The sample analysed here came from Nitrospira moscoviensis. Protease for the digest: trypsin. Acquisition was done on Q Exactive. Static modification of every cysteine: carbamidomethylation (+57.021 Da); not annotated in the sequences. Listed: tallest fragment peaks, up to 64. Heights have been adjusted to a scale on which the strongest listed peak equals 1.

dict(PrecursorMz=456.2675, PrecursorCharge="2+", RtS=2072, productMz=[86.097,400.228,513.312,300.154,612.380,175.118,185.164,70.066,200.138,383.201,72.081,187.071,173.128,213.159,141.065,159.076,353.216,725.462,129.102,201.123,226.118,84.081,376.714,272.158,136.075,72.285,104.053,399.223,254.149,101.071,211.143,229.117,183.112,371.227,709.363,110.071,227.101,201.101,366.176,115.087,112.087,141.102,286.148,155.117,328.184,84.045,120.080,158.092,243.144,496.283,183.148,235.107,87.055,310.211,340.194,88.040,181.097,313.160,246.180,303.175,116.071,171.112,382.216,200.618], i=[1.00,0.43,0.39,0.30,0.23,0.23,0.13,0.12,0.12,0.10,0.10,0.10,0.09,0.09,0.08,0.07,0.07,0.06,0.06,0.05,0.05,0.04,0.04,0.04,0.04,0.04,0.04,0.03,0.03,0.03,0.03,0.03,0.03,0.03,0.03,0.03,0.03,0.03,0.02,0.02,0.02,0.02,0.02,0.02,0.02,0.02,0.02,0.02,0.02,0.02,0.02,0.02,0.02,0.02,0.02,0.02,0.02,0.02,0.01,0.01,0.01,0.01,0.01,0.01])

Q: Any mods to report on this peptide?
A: No, there is none to report.

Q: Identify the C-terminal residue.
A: It is arginine (R).

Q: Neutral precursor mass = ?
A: Take the m/z, subtract 1.00728, multiply what remains by 2, and you get 910.520 Da.

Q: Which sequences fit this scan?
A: ADLVIPQR
Match probability: 0.99
Close rivals: none close

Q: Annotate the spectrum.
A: 86.10 = immonium L/I, 400.23 = y3, 513.31 = y4, 300.15 = b3, 612.38 = y5, 175.12 = y1, 185.16 = int LV-CO, 70.07 = immonium P, 383.20 = y3-NH3, 72.08 = immonium V, 187.07 = b2, 213.16 = int LV, 159.08 = a2, 725.46 = y6, 201.12 = int DL-CO, 226.12 = int PQ, 272.16 = a3, 399.22 = b4, 101.07 = immonium Q, 211.14 = int IP, 229.12 = int DL, 371.23 = a4, 112.09 = immonium R-NH3, 286.15 = y2-NH3, 328.18 = int DLV, 84.05 = immonium Q-NH3, 158.09 = y1-NH3, 496.28 = y4-NH3, 183.15 = int IP-CO, 310.21 = int VIP, 88.04 = immonium D, 303.18 = y2, 382.22 = y3-H2O

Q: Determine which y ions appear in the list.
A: y1, y2, y3, y4, y5 and y6.

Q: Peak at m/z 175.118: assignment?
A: The peak at m/z 175.118 is the ion y1, which here means the last residue (R), charge 1+.